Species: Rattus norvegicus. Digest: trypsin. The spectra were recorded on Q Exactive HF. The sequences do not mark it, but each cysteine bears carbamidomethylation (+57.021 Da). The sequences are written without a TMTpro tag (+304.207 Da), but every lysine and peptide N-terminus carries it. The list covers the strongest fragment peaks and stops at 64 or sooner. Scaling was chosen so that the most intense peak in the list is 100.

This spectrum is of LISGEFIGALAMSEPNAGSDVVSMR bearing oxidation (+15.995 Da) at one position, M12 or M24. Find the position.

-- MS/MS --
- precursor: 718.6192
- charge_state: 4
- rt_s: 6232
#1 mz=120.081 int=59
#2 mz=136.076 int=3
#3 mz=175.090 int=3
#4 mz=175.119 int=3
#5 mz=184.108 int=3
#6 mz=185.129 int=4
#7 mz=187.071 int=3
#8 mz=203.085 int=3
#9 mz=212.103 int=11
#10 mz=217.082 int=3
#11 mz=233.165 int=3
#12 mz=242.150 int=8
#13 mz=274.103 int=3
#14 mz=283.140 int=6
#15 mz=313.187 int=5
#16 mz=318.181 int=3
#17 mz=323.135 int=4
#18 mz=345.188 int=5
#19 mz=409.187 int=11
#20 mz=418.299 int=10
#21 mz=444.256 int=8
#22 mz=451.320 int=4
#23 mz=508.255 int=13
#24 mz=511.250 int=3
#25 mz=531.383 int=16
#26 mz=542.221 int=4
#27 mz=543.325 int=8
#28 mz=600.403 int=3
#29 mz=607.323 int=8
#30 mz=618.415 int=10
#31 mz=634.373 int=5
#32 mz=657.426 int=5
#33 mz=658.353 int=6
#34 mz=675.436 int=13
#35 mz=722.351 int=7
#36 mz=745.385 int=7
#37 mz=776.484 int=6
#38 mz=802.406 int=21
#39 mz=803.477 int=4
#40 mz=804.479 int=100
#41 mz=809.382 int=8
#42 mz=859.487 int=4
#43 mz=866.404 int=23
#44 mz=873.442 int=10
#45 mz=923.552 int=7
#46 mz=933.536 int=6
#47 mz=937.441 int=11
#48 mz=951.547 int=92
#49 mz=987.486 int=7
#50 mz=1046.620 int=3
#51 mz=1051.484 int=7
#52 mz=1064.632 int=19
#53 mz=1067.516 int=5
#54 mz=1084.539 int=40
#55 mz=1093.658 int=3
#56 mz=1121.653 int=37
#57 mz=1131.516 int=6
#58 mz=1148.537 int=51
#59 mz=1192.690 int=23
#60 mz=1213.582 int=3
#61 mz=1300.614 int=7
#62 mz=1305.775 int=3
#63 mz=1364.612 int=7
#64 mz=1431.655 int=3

The modification is located at M24, i.e. LISGEFIGALAMSEPNAGSDVVSM[Oxidation]R. On the basis of y(4) at 508.255, y(8) at 866.404 and y(11) at 1148.537, the site that fits is M24, not M12.

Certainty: almost certain
Labelled peaks:
immonium F 120.08
int AM-CO 175.09
y(1) 175.12
int PN-CO 184.11
int AL 185.13
int GE 187.07
int AM 203.09
int PN 212.10
int SE 217.08
int IGA 242.15
int SGE 274.10
int PNA 283.14
int GALA 313.19
int FIG 318.18
y(3)-CH4SO 345.19
y(3) 409.19
b(1) 418.30
y(4)-CH4SO 444.26
y(4) 508.26
b(2) 531.38
int PNAGSD 542.22
y(5)-CH4SO 543.33
b(3)-H2O 600.40
y(5) 607.32
b(3) 618.42
b(4)-H2O 657.43
y(6)-CH4SO 658.35
b(4) 675.44
y(6) 722.35
y(7)-CH4SO 745.39
a(5) 776.48
y(8)-CH4SO 802.41
b(5) 804.48
y(7) 809.38
y(8) 866.40
y(9)-CH4SO 873.44
a(6) 923.55
b(6)-H2O 933.54
y(9) 937.44
b(6) 951.55
y(10)-CH4SO 987.49
b(7)-H2O 1046.62
y(10) 1051.48
b(7) 1064.63
y(11)-CH4SO 1084.54
a(8) 1093.66
b(8) 1121.65
y(11)-NH3 1131.52
y(11) 1148.54
b(9) 1192.69
y(12)-CH4SO 1213.58
y(13)-CH4SO 1300.61
b(10) 1305.78
y(13) 1364.61
y(14)-CH4SO 1431.66